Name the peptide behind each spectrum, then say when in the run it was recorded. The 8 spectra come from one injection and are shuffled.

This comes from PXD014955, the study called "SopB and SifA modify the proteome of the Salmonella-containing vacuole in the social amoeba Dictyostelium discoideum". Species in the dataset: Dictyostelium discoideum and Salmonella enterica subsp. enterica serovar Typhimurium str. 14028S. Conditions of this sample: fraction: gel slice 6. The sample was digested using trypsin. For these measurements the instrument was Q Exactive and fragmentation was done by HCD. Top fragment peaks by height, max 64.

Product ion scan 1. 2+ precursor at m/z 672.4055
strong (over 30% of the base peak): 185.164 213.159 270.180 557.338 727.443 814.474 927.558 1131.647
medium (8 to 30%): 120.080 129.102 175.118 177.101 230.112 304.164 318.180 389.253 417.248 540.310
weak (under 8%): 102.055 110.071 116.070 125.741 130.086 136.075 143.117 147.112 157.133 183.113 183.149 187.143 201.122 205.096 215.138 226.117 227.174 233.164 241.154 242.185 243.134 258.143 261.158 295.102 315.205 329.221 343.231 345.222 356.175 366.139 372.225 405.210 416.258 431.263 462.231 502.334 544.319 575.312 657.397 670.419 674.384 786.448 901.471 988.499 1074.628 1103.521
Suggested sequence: LVGFISGIPATIR [0.99]
Peak assignments: 814.474 y8; 185.164 a2; 927.558 y9; 1131.647 y11; 557.338 y5; 213.159 b2; 727.443 y7; 270.180 b3; 389.253 y3; 120.080 immonium F; 175.118 y1; 318.180 internal GFI; 417.248 b4; 304.164 internal VGF; 540.310 y5-NH3; 177.101 internal GF-CO; 205.096 internal GF; 215.138 internal TI; 372.225 y3-NH3; 233.164 internal FI-CO; 1074.628 y10; 670.419 y6; 201.122 internal IS; 261.158 internal FI; 258.143 internal ISG; 242.185 a3; 187.143 internal TI-CO; 405.210 internal GFIS; 183.113 internal IS-H2O; 674.384 b7
Retention time: 18.1 min

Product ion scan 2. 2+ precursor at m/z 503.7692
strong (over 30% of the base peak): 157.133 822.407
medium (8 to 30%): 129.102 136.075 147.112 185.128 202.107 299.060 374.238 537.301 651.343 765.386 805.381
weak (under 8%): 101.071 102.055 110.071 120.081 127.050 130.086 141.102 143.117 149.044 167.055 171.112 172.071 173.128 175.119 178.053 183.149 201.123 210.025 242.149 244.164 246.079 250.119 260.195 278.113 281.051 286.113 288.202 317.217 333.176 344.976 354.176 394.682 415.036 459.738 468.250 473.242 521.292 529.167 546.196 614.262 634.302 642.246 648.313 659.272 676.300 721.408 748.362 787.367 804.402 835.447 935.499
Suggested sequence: ALGNNYGGLK [0.99]
Peak assignments: 157.133 a2; 822.407 y8; 185.128 b2; 374.238 y4; 147.112 y1; 129.102 y1-H2O; 805.381 y8-NH3; 537.301 y5; 651.343 y6; 136.075 immonium Y; 765.386 y7; 143.117 internal LG-CO; 317.217 y3; 130.086 y1-NH3; 171.112 internal LG; 468.250 y9++; 172.071 internal GN; 242.149 b3; 260.195 y2; 286.113 internal GNN; 278.113 internal NY; 935.499 y9; 748.362 y7-NH3; 459.738 y9-NH3++; 250.119 internal NY-CO
Retention time: 8.6 min

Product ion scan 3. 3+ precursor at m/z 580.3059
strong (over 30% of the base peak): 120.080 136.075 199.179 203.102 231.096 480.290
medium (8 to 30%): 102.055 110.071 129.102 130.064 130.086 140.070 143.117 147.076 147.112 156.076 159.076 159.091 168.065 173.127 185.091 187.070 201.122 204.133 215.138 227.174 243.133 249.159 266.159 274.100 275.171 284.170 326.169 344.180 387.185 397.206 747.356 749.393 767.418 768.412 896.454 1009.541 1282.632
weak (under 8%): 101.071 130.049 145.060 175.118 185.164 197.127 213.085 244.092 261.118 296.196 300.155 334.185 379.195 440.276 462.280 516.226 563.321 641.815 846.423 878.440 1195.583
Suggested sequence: TEIISGELEWTPVHK [0.99]
Peak assignments: 231.096 b2; 203.102 a2; 480.290 y4; 199.179 internal II-CO; 284.170 y2; 767.418 y6; 159.091 immonium W; 102.055 immonium E; 110.071 immonium H; 896.454 y7; 274.100 internal SGE; 344.180 b3; 173.127 internal IS-CO; 201.122 internal IS; 147.112 y1; 129.102 y1-H2O; 1282.632 y11; 266.159 y2-H2O; 387.185 internal ISGE; 1009.541 y8; 243.133 internal EI; 130.086 y1-NH3; 215.138 internal EI-CO; 227.174 internal II; 159.076 internal GE-CO; 326.169 b3-H2O; 187.070 internal GE; 878.440 y7-H2O; 334.185 internal PVH; 145.060 internal SG; 197.127 internal PV; 641.815 y11++; 213.085 b2-H2O; 462.280 y4-H2O; 563.321 y5-H2O; 300.155 internal GEL
Retention time: 15.0 min

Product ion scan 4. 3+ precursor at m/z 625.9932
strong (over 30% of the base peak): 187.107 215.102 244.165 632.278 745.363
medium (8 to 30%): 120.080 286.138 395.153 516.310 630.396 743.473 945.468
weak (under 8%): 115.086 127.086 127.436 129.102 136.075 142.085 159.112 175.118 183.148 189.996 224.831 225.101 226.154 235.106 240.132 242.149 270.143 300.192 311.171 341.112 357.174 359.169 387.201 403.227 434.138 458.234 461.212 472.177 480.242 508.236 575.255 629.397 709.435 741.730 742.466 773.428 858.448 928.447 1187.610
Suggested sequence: DVAAFSVLQSILGNGC(cam)PK [0.99]
Peak assignments: 187.107 a2; 632.278 y6; 215.102 b2; 745.363 y7; 244.165 y2; 286.138 b3; 945.468 y9; 120.080 immonium F; 575.255 y5; 461.212 y4; 242.149 internal LQ; 357.174 b4; 235.106 internal FS; 226.154 y2-H2O; 858.448 y8; 928.447 y9-NH3; 300.192 internal SVL; 129.102 y1-H2O
Retention time: 25.1 min

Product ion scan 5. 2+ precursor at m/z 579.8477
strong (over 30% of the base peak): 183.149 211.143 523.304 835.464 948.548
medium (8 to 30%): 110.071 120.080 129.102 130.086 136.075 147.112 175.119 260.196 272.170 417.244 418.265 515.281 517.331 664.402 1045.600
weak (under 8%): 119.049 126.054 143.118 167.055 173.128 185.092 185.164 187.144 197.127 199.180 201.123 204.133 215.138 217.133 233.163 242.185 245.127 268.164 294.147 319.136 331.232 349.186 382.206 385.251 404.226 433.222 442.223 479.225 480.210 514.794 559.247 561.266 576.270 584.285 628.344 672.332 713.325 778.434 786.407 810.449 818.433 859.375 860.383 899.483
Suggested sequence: IPIGNFVSALK [0.99]
Peak assignments: 183.149 a2; 835.464 y8; 523.304 y10++; 211.143 b2; 948.548 y9; 147.112 y1; 129.102 y1-H2O; 1045.600 y10; 418.265 y4; 120.080 immonium F; 130.086 y1-NH3; 664.402 y6; 517.331 y5; 260.196 y2; 268.164 internal PIG; 818.433 y8-NH3; 331.232 y3; 514.794 y10-NH3++; 810.449 b8-H2O; 628.344 internal PIGNFV; 242.185 y2-H2O; 382.206 internal PIGN
Retention time: 17.0 min

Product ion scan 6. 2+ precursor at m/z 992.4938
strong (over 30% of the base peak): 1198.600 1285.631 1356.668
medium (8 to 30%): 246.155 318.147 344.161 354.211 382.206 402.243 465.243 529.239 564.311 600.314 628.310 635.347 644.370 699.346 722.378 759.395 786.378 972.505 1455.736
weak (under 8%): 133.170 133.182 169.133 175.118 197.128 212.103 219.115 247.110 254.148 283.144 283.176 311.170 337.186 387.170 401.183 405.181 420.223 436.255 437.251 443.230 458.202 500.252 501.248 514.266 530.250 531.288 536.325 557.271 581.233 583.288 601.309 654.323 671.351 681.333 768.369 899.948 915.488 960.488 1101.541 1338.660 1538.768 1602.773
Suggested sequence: AGGPVM(ox)VASPEGGVDIEGVAR [0.99]
Peak assignments: 1198.600 y12; 1356.668 y14; 1285.631 y13; 465.243 b6-CH4SO; 628.310 b7; 1455.736 y15; 644.370 y6; 972.505 y10; 529.239 b6; 564.311 b7-CH4SO; 354.211 a5; 402.243 y4; 382.206 b5; 635.347 b8-CH4SO; 344.161 internal PVM(ox); 699.346 b8; 600.314 a7; 318.147 internal M(ox)VA; 246.155 y2; 786.378 b9; 759.395 y7; 722.378 b9-CH4SO; 169.133 internal PV-CO; 960.488 precursor-CH4SO++; 531.288 y5; 175.118 y1; 501.248 a6; 1538.768 y16-CH4SO; 1602.773 y16; 247.110 internal VM(ox); 1101.541 y11; 311.170 internal GGPV; 443.230 internal PVM(ox)V; 915.488 y9; 514.266 internal PVM(ox)VA; 768.369 b9-H2O; 401.183 internal GPVM(ox); 219.115 internal VM(ox)-CO; 254.148 internal GPV; 671.351 a8; 899.948 y18++; 681.333 b8-H2O; 405.181 internal M(ox)VAS; 212.103 internal GGP; 1338.660 y14-H2O; 197.128 internal PV
Retention time: 14.4 min

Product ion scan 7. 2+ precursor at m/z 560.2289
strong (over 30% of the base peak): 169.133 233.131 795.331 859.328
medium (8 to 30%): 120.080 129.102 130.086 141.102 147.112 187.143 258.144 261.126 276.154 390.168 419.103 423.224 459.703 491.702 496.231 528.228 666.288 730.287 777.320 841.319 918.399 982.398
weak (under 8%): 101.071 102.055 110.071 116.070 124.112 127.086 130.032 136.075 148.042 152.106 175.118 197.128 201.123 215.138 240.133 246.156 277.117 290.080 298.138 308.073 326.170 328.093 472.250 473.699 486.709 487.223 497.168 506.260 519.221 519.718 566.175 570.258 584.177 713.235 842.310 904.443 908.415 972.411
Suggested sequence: M(ox)IEC(cam)M(ox)FEK [0.99]
Peak assignments: 233.131 a2; 795.331 y6-CH4SO; 859.328 y6; 147.112 y1; 528.228 precursor-CH4SO++; 129.102 y1-H2O; 730.287 y5; 666.288 y5-CH4SO; 130.086 y1-NH3; 261.126 b2; 423.224 y3; 841.319 y6-H2O; 258.144 y2-H2O; 120.080 immonium F; 276.154 y2; 390.168 b3; 102.055 immonium E; 197.128 b2-CH4SO; 908.415 y7-CH4SO; 570.258 y4; 326.170 b3-CH4SO; 972.411 y7; 506.260 y4-CH4SO; 290.080 internal EC(cam); 842.310 y6-NH3; 308.073 internal C(cam)M(ox); 486.709 y7++; 277.117 y4-NH3++
Retention time: 8.3 min

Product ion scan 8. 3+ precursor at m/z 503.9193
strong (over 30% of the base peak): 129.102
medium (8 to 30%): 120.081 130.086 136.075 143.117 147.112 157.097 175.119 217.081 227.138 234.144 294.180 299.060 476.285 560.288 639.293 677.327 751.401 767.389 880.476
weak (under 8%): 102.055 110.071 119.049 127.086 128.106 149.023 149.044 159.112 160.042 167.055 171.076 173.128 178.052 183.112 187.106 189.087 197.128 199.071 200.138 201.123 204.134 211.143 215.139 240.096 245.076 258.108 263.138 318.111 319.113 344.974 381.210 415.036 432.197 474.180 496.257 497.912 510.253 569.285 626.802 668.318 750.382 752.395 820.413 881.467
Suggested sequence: GVTDEQLKEEFSK [0.99]
Peak assignments: 129.102 a2; 677.327 y11++; 120.081 immonium F; 147.112 y1; 157.097 b2; 130.086 y1-NH3; 767.389 y6; 234.144 y2; 560.288 y9-H2O++; 217.081 internal TD; 880.476 y7; 639.293 y5; 569.285 y9++; 173.128 internal VT-CO; 626.802 y10++; 189.087 internal TD-CO; 496.257 y8-NH3++; 183.112 internal VT-H2O; 381.210 y3; 102.055 immonium E; 201.123 internal VT; 240.096 internal EQ-H2O; 510.253 y4; 258.108 internal EQ; 668.318 y11-H2O++; 474.180 internal TDEQ; 245.076 internal DE; 497.912 precursor-H2O+++; 199.071 internal TD-H2O
Retention time: 10.2 min